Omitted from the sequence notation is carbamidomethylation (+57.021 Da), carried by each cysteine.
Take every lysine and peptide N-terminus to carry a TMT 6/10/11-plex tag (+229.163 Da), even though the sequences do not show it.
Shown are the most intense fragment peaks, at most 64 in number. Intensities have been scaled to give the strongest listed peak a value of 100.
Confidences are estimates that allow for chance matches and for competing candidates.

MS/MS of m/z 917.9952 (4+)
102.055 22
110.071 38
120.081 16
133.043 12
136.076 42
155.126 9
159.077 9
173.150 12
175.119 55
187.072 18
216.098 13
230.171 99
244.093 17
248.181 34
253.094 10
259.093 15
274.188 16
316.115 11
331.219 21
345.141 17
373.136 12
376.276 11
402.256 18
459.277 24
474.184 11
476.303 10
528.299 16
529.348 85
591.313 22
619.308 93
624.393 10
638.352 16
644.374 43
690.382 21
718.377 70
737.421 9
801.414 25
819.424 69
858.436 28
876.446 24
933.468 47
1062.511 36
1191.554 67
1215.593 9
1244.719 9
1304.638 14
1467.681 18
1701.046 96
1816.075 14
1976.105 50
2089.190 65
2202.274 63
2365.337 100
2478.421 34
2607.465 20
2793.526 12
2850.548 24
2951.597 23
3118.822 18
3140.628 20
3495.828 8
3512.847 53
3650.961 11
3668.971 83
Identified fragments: 102.055 (Imm-E) | 133.043 (Imm-C(cam)) | 136.076 (Imm-Y) | 159.077 (int TG) | 175.119 (y1) | 187.072 (int GE) | 216.098 (int TGG) | 230.171 (cleaved tag) | 244.093 (int GGE) | 259.093 (int EE) | 316.115 (int GEE) | 331.219 (b1) | 345.141 (int TGGE) | 373.136 (int GGEE) | 402.256 (b2) | 459.277 (b3) | 529.348 (y4) | 591.313 (a4) | 619.308 (b4) | 644.374 (y5) | 690.382 (a5) | 718.377 (b5) | 801.414 (b6-18) | 819.424 (b6) | 858.436 (b7-18) | 876.446 (b7) | 933.468 (b8) | 1062.511 (b9) | 1191.554 (b10) | 1244.719 (y8) | 1304.638 (b11) | 1701.046 (y10) | 1816.075 (y11) | 1976.105 (y12) | 2089.190 (y13) | 2202.274 (y14) | 2365.337 (y15) | 2478.421 (y16) | 2607.465 (y17) | 2793.526 (y19) | 2850.548 (y20) | 2951.597 (y21) | 3140.628 (b22) | 3668.971 (p)
Candidates, best first:
1. TAGCVTGGEEIYLLCDKVQKDDIQIR	99%
Modifications: only the fixed ones | Precursor error: -0.1 ppm | Matched intensity: 83% | Precursor neutral mass: 3667.952 Da | Stretches of unproven order: K17-V18, Q19-D21, I23-I25

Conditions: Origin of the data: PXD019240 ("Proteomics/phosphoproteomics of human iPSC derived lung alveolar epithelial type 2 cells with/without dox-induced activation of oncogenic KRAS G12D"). Material from Homo sapiens was analysed. The protein sample was treated with trypsin for digestion. Acquisition was done on Q Exactive HF-X. Processing: isotope clusters collapsed and converted to charge 1; other peaks left as measured.